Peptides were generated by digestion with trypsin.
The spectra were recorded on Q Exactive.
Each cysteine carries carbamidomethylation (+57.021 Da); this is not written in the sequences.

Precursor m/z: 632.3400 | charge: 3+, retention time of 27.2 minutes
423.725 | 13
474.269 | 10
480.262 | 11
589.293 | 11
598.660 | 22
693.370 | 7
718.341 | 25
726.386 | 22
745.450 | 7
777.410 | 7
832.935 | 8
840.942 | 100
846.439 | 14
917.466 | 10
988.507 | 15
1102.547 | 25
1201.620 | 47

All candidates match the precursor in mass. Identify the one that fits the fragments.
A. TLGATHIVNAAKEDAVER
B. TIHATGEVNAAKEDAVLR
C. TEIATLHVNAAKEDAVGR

TLGATHIVNAAKEDAVER (A).

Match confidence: very strong, 99%
Assigned peaks: 423.725 is y7^2+, 474.269 is y4, 589.293 is y5, 598.660 is y17^3+, 718.341 is y6, 726.386 is y13^2+, 840.942 is y16^2+, 846.439 is y7, 917.466 is y8, 988.507 is y9, 1102.547 is y10, 1201.620 is y11